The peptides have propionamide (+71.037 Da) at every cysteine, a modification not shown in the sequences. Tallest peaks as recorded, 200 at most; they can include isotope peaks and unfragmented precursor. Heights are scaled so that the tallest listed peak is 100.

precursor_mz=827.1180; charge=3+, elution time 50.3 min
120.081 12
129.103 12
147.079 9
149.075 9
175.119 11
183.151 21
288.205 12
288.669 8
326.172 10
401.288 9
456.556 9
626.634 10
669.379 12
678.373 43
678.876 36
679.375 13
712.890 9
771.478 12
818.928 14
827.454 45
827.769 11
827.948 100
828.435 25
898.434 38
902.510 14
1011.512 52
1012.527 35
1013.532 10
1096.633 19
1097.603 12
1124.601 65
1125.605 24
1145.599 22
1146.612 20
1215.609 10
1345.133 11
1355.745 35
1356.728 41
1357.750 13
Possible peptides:
1. ASPERDIELIPIDQMEQLLIR (confidence 90%)
Molecular formula: C108H183N29O35S
Theoretical neutral mass: 2478.3152 Da
Error: +6.8 ppm
Matched intensity: 49%
Bond coverage: 9 of 20
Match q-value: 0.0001
Protein match: PAS domain S-box-containing protein (SAMN02745219_00425, A0A1M6BKA0)
Residues the ladder does not order: A1-E8, P11-I12, D13-Q14, E16-L18
Marked peaks: y1 (175.12), y2 (288.21), int(PID) (326.17), y3 (401.29), y11-H2O++ (669.38), y11++ (678.37), y11++ isotope (678.88), y11++ 2nd isotope (679.38), y6 (771.48), b8 (898.43), y7 (902.51), b9 (1011.51), b10 (1124.60), b10 isotope (1125.61), y9 (1145.60), y9 isotope (1146.61), y11 (1355.75)

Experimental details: Sample from Desulfofundulus sp. TPOSR. Conditions of this sample: strain: TPOSR (DSM 110707); genome: GCF_011393055.1; material: cells; treatment: lactate (20 mM) as electron donor; time: mid-exponential phase. Protease: trypsin. Fragmentation: HCD; instrument: Orbitrap Exploris 480.